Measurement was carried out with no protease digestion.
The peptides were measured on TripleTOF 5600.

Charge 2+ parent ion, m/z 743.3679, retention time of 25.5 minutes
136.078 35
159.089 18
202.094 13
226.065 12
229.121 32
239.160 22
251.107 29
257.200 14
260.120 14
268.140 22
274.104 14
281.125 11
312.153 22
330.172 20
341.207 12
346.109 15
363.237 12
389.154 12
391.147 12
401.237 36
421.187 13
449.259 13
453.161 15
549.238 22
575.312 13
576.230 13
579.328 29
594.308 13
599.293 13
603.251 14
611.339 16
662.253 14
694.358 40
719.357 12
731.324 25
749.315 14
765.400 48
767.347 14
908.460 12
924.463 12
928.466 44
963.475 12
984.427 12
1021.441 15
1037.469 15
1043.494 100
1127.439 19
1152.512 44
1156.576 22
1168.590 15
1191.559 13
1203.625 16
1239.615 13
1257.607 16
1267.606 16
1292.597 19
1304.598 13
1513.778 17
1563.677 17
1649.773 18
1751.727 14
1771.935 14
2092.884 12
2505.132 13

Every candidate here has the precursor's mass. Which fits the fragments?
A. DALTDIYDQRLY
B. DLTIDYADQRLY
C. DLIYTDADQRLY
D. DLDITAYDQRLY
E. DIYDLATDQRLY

Choose B, DLTIDYADQRLY. Looking at matched b and y ions, we get 3 for A, 10 for B, 6 for C, 6 for D and 5 for E.

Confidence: very strong
Annotation: [(136.078, "immonium Y"), (229.121, "b(2)"), (312.153, "b(3)-H2O"), (330.172, "b(3)"), (579.328, "y(4)"), (694.358, "y(5)"), (765.400, "y(6)"), (928.466, "y(7)"), (1043.494, "y(8)"), (1156.576, "y(9)"), (1191.559, "b(10)"), (1239.615, "y(10)-H2O"), (1257.607, "y(10)")]